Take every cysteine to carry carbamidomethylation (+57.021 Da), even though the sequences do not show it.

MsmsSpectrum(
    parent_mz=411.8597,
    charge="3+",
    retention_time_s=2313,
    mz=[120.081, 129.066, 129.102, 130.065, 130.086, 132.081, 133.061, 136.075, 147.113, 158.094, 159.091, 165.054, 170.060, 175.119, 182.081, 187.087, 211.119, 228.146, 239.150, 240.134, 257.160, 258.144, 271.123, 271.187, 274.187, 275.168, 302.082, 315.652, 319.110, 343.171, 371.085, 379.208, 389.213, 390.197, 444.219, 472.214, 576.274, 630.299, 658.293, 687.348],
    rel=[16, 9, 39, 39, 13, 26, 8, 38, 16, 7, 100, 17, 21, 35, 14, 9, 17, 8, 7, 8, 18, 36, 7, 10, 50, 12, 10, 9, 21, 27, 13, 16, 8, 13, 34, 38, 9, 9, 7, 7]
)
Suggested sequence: ARDEWWDQK (prob. 0.99)
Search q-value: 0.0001 | Organism: Proteus mirabilis | Precursor neutral mass: 1232.557 Da
Interpreted peaks: 129.102 -> y1-H2O, 130.086 -> y1-NH3, 147.113 -> y1, 159.091 -> W immonium, 187.087 -> y3-NH3^2, 211.119 -> b2-NH3, 228.146 -> b2, 257.160 -> y2-H2O, 258.144 -> y2-NH3, 275.168 -> y2, 343.171 -> b3, 390.197 -> y3, 444.219 -> a4, 472.214 -> b4, 576.274 -> y4, 630.299 -> a5, 658.293 -> b5

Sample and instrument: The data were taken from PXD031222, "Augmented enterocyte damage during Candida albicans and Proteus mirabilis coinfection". Species in the dataset: Candida albicans and Proteus mirabilis HI4320. Digestion of the proteins employed trypsin. The measurements were made on Q Exactive HF.